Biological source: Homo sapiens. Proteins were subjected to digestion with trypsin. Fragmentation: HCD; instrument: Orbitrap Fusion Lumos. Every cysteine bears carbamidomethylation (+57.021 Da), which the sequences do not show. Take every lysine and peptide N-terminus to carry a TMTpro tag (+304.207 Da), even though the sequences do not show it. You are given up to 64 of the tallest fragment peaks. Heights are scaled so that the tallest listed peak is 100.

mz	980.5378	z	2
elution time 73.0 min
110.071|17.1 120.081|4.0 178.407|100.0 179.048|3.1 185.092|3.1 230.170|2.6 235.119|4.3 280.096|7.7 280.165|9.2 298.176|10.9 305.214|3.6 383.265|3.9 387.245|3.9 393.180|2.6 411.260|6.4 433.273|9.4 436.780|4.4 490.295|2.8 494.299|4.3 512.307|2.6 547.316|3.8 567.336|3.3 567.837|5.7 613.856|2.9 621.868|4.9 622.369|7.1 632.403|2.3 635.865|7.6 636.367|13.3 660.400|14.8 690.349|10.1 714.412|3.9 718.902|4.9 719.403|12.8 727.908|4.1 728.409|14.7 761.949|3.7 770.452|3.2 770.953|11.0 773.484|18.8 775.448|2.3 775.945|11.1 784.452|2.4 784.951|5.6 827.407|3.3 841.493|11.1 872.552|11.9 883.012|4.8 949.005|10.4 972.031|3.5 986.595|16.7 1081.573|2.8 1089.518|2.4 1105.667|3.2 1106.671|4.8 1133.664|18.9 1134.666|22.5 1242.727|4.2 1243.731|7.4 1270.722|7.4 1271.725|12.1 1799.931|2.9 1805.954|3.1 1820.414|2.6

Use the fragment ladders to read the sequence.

A precursor at m/z 980.5378 with charge 2+ means a neutral mass of 1959.061 Da.

y-ion series, C-terminus onward, starting at 19.018 (water plus a proton):
y1 179.048: +160.030 = C(+57.02)
y2 280.096: +101.048 = T
y3 393.180: +113.084 = L/I
y 690.349: +297.169 = residues left unassigned
y 827.407: +137.058 = H
From: last y ion; to: whole peptide (MH+); difference: 1132.66 = residues left unassigned

b ladder (N-terminus first), start = proton (1.007):
b1 433.273: +432.266 = Q with the terminal +304.21
b2 490.295: +57.022 = G
b3 547.316: +57.021 = G
b4 660.400: +113.084 = L/I
b5 773.484: +113.084 = L/I
b6 872.552: +99.068 = V
b7 986.595: +114.043 = N
b8 1133.664: +147.069 = F
b9 1270.722: +137.058 = H

Together the steps give QGGLLVNFH(297.169 Da)LTC, with each open stretch written as its mass. L = Leu or Ile.

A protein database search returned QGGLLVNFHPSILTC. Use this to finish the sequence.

PSI accounts for the 297.169 gap (calc. 297.169).
The whole peptide comes to 1959.057 Da, against 1959.061 measured.

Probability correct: 0.99
Peak assignments:
179.048 → y1+
280.096 → y2+
393.180 → y3+
690.349 → y6+
827.407 → y7+
433.273 → b1+
490.295 → b2+
547.316 → b3+
660.400 → b4+
773.484 → b5+
872.552 → b6+
986.595 → b7+
1133.664 → b8+
1270.722 → b9+
635.865 → b9++
727.908 → b11++
784.452 → b12++
718.902 → b11-H2O++
775.448 → b12-H2O++
632.403 → a4+
1105.667 → a8+
1242.727 → a9+
972.031 → precursor-NH3++
280.165 → internal PSI-H2O
298.176 → internal PSI
383.265 → internal GLLV
411.260 → internal PSIL
512.307 → internal PSILT
110.071 → immonium H
120.081 → immonium F
305.214 → cleaved tag
1134.666 → b8+ iso1